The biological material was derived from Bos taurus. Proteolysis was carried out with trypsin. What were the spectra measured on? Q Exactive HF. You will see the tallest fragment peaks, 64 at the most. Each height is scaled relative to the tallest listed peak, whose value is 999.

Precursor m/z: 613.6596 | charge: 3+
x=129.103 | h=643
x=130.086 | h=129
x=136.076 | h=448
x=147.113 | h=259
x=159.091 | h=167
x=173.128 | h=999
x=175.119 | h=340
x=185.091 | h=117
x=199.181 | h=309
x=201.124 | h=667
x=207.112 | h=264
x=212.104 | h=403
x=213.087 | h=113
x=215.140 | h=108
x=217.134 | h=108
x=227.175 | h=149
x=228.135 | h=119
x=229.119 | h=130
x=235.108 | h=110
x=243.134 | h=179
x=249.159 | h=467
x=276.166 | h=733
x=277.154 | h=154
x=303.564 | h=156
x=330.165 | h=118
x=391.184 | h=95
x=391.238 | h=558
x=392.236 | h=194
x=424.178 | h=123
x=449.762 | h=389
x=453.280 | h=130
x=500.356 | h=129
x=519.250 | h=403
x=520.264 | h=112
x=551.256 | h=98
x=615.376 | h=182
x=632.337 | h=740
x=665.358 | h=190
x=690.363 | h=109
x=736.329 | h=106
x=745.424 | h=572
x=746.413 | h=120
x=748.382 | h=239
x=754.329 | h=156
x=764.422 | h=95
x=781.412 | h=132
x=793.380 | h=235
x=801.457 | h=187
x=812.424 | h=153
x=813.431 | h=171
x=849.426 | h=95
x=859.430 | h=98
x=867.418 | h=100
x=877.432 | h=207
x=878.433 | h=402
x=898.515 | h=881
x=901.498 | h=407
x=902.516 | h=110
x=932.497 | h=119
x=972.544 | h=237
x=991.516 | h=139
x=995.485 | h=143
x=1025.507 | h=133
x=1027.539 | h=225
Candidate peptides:
1) YLEGGSFIAGVLIQDTR (0.99)
Molecular formula: C83H131N21O26
Calculated mass: 1837.9574 Da
Precursor mass error: -0.2 ppm
Species: Bos taurus
Order not fixed by the main ion series: Y1-L2, E3-F7, Q14-D15
Labelled peaks: 136.076 is immonium Y; 175.119 is y1; 228.135 is internal-AGV; 249.159 is a2; 276.166 is y2; 277.154 is b2; 519.250 is y4; 632.337 is y5; 736.329 is b7-H2O; 745.424 is y6; 754.329 is b7; 849.426 is b8-H2O; 867.418 is b8; 901.498 is y8; 972.544 is y9; 995.485 is b10
Likely co-fragmented peptide: KIPNPDFFEDLEPFK (3+, m/z 612.65): 147.113 is y1; 453.280 is b4; 665.358 is b6; 748.382 is y6; 812.424 is b7; 877.432 is y7